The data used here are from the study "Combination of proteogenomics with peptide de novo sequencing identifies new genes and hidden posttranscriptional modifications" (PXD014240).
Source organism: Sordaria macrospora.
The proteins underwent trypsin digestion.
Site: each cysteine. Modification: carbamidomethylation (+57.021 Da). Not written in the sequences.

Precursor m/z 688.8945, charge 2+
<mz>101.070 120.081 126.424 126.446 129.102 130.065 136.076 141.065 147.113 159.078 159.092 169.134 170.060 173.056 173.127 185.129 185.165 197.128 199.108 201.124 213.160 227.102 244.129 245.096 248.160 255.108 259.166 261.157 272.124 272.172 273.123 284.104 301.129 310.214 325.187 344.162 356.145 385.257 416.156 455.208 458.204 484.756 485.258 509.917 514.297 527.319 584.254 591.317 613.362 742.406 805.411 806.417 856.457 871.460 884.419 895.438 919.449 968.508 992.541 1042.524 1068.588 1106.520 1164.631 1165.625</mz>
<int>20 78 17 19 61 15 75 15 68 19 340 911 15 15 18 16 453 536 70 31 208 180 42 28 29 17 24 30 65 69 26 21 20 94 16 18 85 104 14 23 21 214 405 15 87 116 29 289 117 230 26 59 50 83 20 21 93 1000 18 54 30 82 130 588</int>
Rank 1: IVPVPEEVELPR (99%)
Precursor mass error: +2.4 ppm | Matched intensity: 38% | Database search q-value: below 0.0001 | Source protein: WW domain-containing protein (SMACR_12886, A0A8S8ZYV8) | Position in protein: 1332-1343
Labelled peaks: 185.17 = a2+; 213.16 = b2+; 272.17 = y2+; 310.21 = b3+; 356.15 = internal-PEE; 385.26 = y3+; 484.76 = y8++; 514.30 = y4+; 584.25 = internal-PEEVE; 613.36 = y5+; 742.41 = y6+; 871.46 = y7+; 968.51 = y8+; 992.54 = b9+; 1164.63 = y10+
Probable second peptide in the scan: DGVWNDVPM(+15.99)VTK [z=2] - 147.11 = y1+; 173.06 = b2+; 248.16 = y2+; 272.12 = b3+; 458.20 = b4+; 591.32 = y5+; 805.41 = y7+